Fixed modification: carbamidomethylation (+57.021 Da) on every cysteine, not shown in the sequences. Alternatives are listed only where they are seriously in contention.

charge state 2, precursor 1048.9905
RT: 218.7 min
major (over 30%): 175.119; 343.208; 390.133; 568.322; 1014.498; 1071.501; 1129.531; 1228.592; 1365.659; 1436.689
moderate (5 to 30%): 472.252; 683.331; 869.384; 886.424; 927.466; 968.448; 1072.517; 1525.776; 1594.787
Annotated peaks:
y1 +R 175.119
y4 +FVF 568.322
y7 +PFD 927.466
y8 +S 1014.498
y9 +D 1129.531
y10 +V 1228.592
y11 +H 1365.659
y11++ 683.331
y12 +A 1436.689
b3 +MEE 390.133
b8 869.384
b9 +V 968.448
Matches: {"MEELSAAHVDSPFDFVFR": "very high, 99%"}
Elemental formula: C95H137N23O29S | Monoisotopic mass: 2095.9673 Da | Share of listed intensity explained: 77% | Cleavages seen: 9 of 17 | Measured neutral mass: 2095.966 Da | Residues whose order the peaks leave open: M1-E3, L4-A6, P12-D14, F15-F17

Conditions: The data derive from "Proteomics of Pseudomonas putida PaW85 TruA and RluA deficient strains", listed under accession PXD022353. Derived from Pseudomonas putida KT2440. Sample details: strain: PaW85 (KT2440 isogenic); material: whole cells; genotype: rluA deletion; medium: M9 glucose + casamino acids; time: mid-log phase. Proteins were proteolysed with trypsin. What were the spectra measured on? LTQ Orbitrap XL.